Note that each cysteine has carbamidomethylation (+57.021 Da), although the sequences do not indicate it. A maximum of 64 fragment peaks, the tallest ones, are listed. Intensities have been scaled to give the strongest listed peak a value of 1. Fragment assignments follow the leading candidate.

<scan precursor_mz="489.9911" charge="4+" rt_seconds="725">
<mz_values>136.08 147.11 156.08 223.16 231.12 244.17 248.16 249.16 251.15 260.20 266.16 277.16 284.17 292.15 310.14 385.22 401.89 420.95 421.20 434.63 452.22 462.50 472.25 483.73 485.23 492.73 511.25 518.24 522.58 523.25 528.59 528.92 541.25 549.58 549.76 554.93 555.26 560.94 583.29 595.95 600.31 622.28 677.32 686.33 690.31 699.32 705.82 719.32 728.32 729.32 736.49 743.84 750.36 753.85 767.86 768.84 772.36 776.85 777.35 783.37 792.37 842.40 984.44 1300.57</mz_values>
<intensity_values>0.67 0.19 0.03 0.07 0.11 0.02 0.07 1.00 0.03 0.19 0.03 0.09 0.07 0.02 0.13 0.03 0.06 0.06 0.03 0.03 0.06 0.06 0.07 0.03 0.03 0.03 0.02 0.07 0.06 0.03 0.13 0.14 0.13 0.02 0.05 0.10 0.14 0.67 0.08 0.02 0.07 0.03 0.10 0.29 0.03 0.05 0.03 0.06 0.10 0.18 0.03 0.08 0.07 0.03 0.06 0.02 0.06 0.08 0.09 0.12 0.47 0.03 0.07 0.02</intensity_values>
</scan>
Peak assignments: y1 = 147.11, y2 = 284.17, y3 = 385.22, y4 = 472.25, y5 = 600.31, y10++ = 622.28, y11++ = 686.33, y12++ = 743.84, y13++ = 792.37, y14+++ = 560.94, y14++++ = 420.95, b2 = 277.16, y2-H2O = 266.16, y5-NH3 = 583.29, y5-NH3++ = 292.15, y11-H2O++ = 677.32, y13-H2O++ = 783.37, a2 = 249.16, internal PPD = 310.14, immonium Y = 136.08, y14++++ isotope = 421.20
First choice: YIPPDKREENDQSTHK
Assignment confidence: very strong
Theoretical neutral mass: 1955.9337 Da
Protein's organism: Homo sapiens
Order not fixed by the main ion series: Y1-I2, R7-D11

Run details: Species: Homo sapiens. The sample: strain: U2OS; treatment: hydroxyurea; time: 24 h; extract: His10-SUMO-2 conjugate purification (denaturing). The digest was prepared with trypsin. Method used for fragmentation: HCD.